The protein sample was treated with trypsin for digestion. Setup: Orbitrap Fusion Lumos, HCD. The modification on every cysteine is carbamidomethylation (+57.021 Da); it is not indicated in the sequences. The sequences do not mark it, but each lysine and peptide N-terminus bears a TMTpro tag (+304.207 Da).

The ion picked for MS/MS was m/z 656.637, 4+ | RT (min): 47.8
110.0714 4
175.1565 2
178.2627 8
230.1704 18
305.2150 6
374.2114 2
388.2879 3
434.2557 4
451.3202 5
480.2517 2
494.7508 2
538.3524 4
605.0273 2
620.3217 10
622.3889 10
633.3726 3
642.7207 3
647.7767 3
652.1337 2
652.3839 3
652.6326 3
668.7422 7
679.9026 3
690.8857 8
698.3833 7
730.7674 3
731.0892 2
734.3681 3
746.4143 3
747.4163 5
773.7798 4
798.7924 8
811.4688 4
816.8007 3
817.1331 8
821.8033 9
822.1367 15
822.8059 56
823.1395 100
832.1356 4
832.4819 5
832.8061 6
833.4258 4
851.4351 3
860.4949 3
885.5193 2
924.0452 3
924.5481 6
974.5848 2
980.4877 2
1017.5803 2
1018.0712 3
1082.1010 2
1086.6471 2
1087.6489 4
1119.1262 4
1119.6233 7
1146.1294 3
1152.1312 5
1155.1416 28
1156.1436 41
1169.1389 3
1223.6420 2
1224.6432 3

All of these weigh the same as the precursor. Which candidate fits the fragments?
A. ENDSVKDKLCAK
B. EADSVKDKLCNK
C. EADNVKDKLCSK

It's C: EADNVKDKLCSK.

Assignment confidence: confident
Fragment ions: 451.3202 (y1), 538.3524 (y2), 698.3833 (y3), 811.4688 (y4), 622.3889 (y5^2), 679.9026 (y6^2), 668.7422 (y9^3), 730.7674 (y11^3), 434.2557 (b1), 620.3217 (b3), 734.3681 (b4), 833.4258 (b5), 633.3726 (b6^2), 690.8857 (b7^2), 605.0273 (b8^3), 642.7207 (b9^3), 652.1337 (precursor-H2O^4), 652.3839 (precursor-NH3^4), 305.2150 (tag ion), 652.6326 (precursor-NH3^4+i)